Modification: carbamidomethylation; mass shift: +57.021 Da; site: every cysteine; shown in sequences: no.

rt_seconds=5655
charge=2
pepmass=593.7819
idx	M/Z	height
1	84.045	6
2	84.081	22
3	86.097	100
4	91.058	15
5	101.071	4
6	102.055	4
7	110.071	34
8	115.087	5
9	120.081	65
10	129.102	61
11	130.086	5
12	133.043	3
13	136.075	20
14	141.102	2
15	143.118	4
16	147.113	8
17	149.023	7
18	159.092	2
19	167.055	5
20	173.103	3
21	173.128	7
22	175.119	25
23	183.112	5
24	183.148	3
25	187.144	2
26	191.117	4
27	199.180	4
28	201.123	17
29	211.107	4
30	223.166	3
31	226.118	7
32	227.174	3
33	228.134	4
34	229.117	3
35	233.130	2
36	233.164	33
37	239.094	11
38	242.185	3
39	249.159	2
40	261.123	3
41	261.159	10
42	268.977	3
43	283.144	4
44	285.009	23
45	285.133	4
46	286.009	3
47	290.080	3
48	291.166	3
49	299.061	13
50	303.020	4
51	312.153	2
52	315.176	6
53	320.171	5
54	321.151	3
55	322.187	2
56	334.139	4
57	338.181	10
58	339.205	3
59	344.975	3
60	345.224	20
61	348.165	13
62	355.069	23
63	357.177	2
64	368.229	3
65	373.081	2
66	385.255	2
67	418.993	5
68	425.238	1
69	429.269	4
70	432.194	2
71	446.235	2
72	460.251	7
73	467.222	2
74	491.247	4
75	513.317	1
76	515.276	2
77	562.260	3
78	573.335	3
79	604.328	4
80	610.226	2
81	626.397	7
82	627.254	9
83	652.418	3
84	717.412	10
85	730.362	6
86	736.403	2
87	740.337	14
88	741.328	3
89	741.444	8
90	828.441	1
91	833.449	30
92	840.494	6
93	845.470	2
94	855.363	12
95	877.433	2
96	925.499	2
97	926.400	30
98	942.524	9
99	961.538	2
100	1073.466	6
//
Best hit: LFADICEYR
Est. probability: 99%
PTMs: only the fixed ones; Chemical formula: C53H79N13O16S; Monoisotopic mass: 1185.5488 Da; Backbone bonds with an ion: 8 of 8; Protein match: TGc domain-containing protein (A0A5K4F232); Residues: 486-494; Neutral mass: 1185.549 Da; Order not fixed by the main ion series: none
Fragment matches:
86.097	immonium L/I
120.081	immonium F
233.164	a2
926.400	y7
175.119	y1
136.075	immonium Y
740.337	y5
855.363	y6
261.159	b2
338.181	y2
627.254	y4
1073.466	y8
84.045	immonium E-H2O
320.171	y2-H2O
102.055	immonium E
334.139	int. FAD
321.151	y2-NH3
133.043	immonium C(cam)
610.226	y4-NH3
467.222	y3

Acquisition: Sample from Schistosoma mansoni. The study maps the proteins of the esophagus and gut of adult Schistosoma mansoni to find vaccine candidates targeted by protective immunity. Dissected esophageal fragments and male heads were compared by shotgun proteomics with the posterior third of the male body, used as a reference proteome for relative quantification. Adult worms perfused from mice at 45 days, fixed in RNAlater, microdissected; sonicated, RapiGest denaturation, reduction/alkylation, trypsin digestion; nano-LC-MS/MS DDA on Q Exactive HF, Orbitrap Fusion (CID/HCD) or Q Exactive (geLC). Experimental condition: material: male head; time: adult, 45 days after mouse infection; sex: male. Peptides were produced with trypsin as the protease.